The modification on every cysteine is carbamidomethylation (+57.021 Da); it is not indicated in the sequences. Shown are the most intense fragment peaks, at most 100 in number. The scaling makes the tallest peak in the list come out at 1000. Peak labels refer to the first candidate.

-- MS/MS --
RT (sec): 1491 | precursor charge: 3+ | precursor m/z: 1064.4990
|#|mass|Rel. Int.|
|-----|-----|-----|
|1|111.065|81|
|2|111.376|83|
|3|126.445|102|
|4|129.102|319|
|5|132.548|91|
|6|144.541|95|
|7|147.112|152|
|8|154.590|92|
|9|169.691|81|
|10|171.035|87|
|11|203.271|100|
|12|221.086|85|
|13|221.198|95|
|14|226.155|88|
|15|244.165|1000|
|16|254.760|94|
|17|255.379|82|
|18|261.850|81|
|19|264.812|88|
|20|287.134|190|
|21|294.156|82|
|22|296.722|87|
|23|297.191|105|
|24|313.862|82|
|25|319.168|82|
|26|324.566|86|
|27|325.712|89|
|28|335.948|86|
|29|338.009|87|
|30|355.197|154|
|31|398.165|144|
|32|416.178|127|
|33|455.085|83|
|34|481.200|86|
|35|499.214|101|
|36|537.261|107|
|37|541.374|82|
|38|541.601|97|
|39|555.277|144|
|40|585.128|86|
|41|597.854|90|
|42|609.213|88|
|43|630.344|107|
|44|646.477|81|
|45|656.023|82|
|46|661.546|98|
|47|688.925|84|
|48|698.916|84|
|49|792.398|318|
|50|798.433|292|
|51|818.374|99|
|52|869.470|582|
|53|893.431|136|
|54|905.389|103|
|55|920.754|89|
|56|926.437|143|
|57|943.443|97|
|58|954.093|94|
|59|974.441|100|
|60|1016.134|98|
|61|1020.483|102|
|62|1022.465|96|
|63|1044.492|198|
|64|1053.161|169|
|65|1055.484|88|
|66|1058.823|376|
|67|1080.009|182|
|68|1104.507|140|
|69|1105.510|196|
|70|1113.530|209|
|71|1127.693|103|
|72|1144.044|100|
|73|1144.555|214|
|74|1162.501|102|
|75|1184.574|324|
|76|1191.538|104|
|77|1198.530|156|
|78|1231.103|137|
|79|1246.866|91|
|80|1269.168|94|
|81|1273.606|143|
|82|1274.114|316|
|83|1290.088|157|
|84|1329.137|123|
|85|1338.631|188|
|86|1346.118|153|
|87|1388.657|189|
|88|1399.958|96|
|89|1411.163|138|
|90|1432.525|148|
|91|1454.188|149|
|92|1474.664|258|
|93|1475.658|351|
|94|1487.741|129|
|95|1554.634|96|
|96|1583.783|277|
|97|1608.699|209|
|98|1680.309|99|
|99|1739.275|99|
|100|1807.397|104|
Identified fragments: 147.11 y1 +K, 244.17 y2 +P, 630.34 y5 +KEE, 798.43 y7 +PA, 869.47 y8 +A, 1113.53 y10 +ED, 1184.57 y11 +A, 1583.78 y15, 792.40 y15^2, 1044.49 y20^2, 1080.01 y21^2 +A, 1144.04 y22^2 +K, 1273.61 y25^2 +SAT, 1388.66 y27^2 +TE, 287.13 b4, 416.18 b5 +E, 905.39 b10, 1104.51 b12 +KA, 1191.54 b13 +S, 1608.70 b17, 1474.66 b30^2, 129.10 y1-H2O, 226.16 y2-H2O, 355.20 y3-H2O, 1329.14 y26-H2O^2, 398.17 b5-H2O, 499.21 b6-H2O, 1058.82 parent-NH3^3, 297.19 internal PAK, 555.28 internal PAKEE, 1144.56 y22^2 M+1, 1274.11 y25^2 M+1
Candidate peptides:
  AGSAETESATKASTDNSPSSKAEDAPAKEEPK, 90%
Mods: none
Explained intensity: 50%
Backbone bonds with an ion: 15 of 31
Source protein: Neuromodulin (GAP43, P17677)
Protein positions: 135-166
Order taken from the database: A1-A4, T6-E7, S8-T10, T14-S17, P18-K21, E23-D24, P26-A27, K28-E30

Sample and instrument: Derived from Homo sapiens. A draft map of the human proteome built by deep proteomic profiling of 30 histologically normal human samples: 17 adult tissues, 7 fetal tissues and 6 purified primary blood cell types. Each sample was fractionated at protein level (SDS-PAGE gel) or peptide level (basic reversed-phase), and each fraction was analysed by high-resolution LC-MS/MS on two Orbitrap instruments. Sample conditions: clinical group: histologically normal; time: adult; material: frontal cortex; extract: basic reversed-phase peptide fractionation; method: basic reversed-phase fractionation, LTQ Orbitrap Elite; fraction: 02. Proteolysis: trypsin. The spectra were recorded with HCD fragmentation.